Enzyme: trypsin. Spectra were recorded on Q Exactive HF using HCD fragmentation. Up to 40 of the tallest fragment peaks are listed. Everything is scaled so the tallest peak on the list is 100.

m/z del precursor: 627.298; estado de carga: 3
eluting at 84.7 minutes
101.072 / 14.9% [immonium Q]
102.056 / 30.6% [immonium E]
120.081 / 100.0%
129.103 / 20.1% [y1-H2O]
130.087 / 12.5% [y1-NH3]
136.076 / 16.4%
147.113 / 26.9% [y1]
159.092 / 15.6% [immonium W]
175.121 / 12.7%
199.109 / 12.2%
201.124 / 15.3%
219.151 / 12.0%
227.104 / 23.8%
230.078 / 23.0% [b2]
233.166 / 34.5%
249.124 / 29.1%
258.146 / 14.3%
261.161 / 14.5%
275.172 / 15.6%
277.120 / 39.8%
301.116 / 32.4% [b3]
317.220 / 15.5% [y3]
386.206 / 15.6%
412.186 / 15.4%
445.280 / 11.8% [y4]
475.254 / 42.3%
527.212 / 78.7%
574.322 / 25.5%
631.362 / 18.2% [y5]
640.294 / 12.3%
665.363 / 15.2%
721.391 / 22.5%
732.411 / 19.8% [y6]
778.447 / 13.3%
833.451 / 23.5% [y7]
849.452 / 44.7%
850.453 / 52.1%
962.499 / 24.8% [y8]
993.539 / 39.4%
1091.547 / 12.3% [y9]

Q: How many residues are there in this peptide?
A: The peptide has 16 residues.

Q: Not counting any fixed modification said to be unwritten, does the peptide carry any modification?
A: Reportable modification: yes; oxidation on M6.

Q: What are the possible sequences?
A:
1. NDALEM(+15.99)VEETTWQGLK | 0.99
Probably mixed in: EFLPEGQDIGAFVAEQK (3+), giving y2 275.172, b2 277.120, y4 475.254, y5 574.322, y6 721.391, y8 849.452